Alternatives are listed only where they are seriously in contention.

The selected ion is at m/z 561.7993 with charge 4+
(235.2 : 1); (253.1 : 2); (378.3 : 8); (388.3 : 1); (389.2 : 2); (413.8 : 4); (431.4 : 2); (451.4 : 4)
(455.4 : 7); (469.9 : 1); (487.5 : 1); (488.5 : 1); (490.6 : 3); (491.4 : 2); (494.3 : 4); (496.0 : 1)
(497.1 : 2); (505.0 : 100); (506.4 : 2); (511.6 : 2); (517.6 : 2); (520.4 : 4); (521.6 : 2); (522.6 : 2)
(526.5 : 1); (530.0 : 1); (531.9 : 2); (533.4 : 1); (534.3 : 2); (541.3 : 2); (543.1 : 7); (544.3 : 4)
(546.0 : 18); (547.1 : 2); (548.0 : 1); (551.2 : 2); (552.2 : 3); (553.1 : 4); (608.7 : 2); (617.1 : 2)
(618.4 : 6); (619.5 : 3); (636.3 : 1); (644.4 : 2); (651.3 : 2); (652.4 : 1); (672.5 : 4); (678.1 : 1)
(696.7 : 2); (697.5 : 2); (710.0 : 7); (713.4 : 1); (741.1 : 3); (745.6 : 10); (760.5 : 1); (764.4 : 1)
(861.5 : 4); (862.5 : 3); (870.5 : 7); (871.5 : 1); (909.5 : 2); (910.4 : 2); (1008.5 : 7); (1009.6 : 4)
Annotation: 651.3 (y5), 451.4 (y7^2), 710.0 (y11^2), 745.6 (y12^2), 618.4 (b3), 378.3 (b4^2), 413.8 (b5^2), 672.5 (b9^2), 741.1 (b10^2)
Possible identities: {"[TMTpro]-ALEHAFQLEHIM[Oxidation]DLTR": "confident"}
Monoisotopic mass: 2243.1693 Da
Intensity explained: 16%
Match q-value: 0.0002
Species: Homo sapiens
Measured neutral mass: 2243.168 Da

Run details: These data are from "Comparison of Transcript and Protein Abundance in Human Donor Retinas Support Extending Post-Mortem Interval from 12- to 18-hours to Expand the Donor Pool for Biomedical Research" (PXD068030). The biological source of the sample is Homo sapiens. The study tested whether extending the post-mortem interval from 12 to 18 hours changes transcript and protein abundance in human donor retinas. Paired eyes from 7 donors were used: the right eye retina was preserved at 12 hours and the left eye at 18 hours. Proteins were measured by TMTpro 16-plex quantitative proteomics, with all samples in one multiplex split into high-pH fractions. Digestion enzyme: trypsin. Spectra from Orbitrap Eclipse, fragmentation method CID. Fragments were measured at unit resolution, so match them within 0.5 m/z.